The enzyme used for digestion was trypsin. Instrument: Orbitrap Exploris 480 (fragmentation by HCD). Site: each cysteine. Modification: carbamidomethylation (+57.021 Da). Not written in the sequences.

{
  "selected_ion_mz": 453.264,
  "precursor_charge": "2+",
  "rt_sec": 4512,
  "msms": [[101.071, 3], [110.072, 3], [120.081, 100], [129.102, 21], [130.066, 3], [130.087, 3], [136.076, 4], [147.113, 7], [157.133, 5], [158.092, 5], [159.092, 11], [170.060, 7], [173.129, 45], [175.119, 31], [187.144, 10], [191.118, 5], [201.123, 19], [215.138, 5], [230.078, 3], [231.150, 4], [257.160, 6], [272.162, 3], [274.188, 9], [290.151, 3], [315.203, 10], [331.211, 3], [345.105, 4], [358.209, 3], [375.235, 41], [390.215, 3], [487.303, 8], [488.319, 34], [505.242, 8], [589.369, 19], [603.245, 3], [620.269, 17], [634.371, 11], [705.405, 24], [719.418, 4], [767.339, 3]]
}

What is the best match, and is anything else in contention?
{"SLAFALQR": 0.95}

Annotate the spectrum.
175.119 y1, 487.303 y4, 634.371 y5, 705.405 y6, 201.123 b2, 272.162 b3, 158.092 y1-NH3, 173.129 a2, 290.151 int(AFA), 101.071 Imm-Q, 120.081 Imm-F
Probably mixed in: KFNDDFTLTVR (3+, m/z 452.57): 274.188 y2, 375.235 y3, 390.215 b3, 488.319 y4, 505.242 b4, 589.369 y5, 620.269 b5, 767.339 b6